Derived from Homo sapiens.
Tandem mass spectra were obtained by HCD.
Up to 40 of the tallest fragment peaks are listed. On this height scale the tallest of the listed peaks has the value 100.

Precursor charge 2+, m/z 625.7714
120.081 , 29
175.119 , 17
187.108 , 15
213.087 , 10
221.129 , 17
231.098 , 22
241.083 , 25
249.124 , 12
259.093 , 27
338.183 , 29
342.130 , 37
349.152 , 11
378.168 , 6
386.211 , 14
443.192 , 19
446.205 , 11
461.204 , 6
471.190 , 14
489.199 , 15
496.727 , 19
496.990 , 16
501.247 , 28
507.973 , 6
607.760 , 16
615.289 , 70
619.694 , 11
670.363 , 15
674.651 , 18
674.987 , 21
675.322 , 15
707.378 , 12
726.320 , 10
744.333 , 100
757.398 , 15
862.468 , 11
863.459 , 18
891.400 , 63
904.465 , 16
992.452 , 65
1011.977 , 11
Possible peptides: {"EETFENYYR": 0.99}
Theoretical neutral mass: 1249.5251 Da | Precursor error: +2.5 ppm | Source protein: Exocyst complex component 6 (EXOC6, Q8TAG9) | Precursor neutral mass: 1249.528 Da
Peaks accounted for: imm F 120.081, y1+ 175.119, internal TF-CO 221.129, a2+ 231.098, b2-H2O+ 241.083, internal TF 249.124, b2+ 259.093, y2+ 338.183, b3-H2O+ 342.130, internal ETF 378.168, y6++ 446.205, b4-H2O+ 489.199, y7++ 496.727, y3+ 501.247, y4+ 615.289, y5-H2O+ 726.320, y5+ 744.333, y6+ 891.400, y7+ 992.452